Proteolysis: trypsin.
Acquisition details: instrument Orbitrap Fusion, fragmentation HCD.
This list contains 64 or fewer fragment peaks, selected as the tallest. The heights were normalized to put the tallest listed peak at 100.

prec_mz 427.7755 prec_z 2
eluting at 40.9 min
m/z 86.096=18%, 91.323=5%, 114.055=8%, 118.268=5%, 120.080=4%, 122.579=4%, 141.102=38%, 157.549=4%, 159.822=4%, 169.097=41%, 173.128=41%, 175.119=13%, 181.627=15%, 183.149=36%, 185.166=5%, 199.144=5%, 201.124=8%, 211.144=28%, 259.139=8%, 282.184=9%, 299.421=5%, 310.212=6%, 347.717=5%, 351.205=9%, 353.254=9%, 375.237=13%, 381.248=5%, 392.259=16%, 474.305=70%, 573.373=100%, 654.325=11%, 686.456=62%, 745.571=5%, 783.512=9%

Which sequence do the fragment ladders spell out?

Converting the precursor at m/z 427.7755 (2+) to neutral mass gives 853.536 Da.

Start at 19.018 (water plus a proton) and follow the y series from the C-terminus:
y1 175.119: +156.101 = R
y3 375.237: +200.118 = a gap that may be L/I + S, or T + V (this step gives no order)
y4 474.305: +99.068 = V
y5 573.373: +99.068 = V
y6 686.456: +113.083 = L/I
y7 783.512: +97.056 = P
Subtract the last y ion from the whole peptide (MH+): 71.03 = A

b series, read from the N-terminus, starting from a proton (1.007):
b2 169.097: +168.090 = a gap that may be A + P (this step gives no order)
b3 282.184: +113.087 = L/I
b4 381.248: +99.064 = V

Sequence with mass gaps: APLVV(200.118 Da)R. L is written for L/I.

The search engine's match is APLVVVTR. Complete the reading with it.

200.118: VT, 200.116 by calculation
The peptide's calculated mass is 853.539 Da.

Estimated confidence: confident
Identified fragments: {"175.12": "y1", "375.24": "y3", "474.31": "y4", "573.37": "y5", "686.46": "y6", "783.51": "y7", "392.26": "y7++", "169.10": "b2", "282.18": "b3", "381.25": "b4", "259.14": "y2-NH3", "141.10": "a2", "353.25": "a4", "173.13": "internal VT-CO", "183.15": "internal PL-CO", "199.14": "internal VV", "201.12": "internal VT", "211.14": "internal PL", "310.21": "internal PLV", "86.10": "imm(L/I)"}